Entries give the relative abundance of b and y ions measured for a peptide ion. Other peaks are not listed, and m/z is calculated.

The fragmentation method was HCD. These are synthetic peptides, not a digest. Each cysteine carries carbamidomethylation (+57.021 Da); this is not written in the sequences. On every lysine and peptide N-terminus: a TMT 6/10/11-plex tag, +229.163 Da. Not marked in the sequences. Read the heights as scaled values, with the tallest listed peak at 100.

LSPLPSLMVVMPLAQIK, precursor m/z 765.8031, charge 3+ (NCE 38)
343.254=6 b1
376.276=53 y1
430.286=7 b2
449.800=16 y6^2+
489.360=28 y2
617.418=22 y3
640.423=55 b4
688.456=36 y4
801.540=9 y5
824.508=23 b6
898.592=100 y6
937.592=48 b7
1029.633=18 y7
1068.632=38 b8
1128.701=7 y8
1167.701=13 b9
1266.769=14 b10
1397.810=5 b11

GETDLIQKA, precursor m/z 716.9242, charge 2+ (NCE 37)
287.192=13 b1
416.234=29 b2
447.313=46 y2
517.282=9 b3
575.371=41 y3
632.309=100 b4
672.400=32 b8^2+
688.456=20 y4
745.393=47 b5
801.540=35 y5
858.477=32 b6
916.567=6 y6
986.536=18 b7
1017.614=9 y7
1146.657=2 y8

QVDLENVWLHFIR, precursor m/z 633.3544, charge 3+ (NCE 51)
120.081=5 Imm-F
175.119=19 y1
288.203=6 y2
358.229=41 b1
435.271=11 y3
457.297=15 b2
572.330=100 y4
685.414=22 y5
814.451=14 b5
871.494=3 y6
928.494=8 b6

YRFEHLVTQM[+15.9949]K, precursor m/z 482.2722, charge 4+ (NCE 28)
262.159=7 y2^2+
326.189=4 y3^2+
359.201=11 b6^3+
376.276=67 y1
376.712=20 y4^2+
392.224=11 b7^3+
413.226=4 b4^2+
425.906=15 b8^3+
426.247=9 y5^2+
468.593=13 b9^3+
517.604=4 b10^3+
523.311=52 y2
538.298=91 b6^2+
587.832=100 b7^2+
615.839=2 y8^2+
638.356=30 b8^2+
651.370=7 y3
702.385=15 b9^2+
752.417=4 y4
962.505=2 b5

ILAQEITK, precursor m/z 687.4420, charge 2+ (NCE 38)
343.254=100 b1
376.276=43 y1
456.338=57 b2
477.323=52 y2
527.375=38 b3
590.407=33 y3
655.434=26 b4
719.450=22 y4
784.477=39 b5
847.509=20 y5
897.561=16 b6
918.546=28 y6
998.608=6 b7
1031.630=29 y7

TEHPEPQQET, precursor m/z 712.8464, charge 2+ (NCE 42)
120.066=6 y1
331.218=10 b1
377.167=3 y3
412.211=19 b5^2+
460.260=67 b2
460.737=4 b6^2+
483.220=8 y8^2+
524.767=5 b7^2+
597.319=100 b3
602.278=6 y5
694.372=9 b4
823.415=40 b5
1048.526=3 b7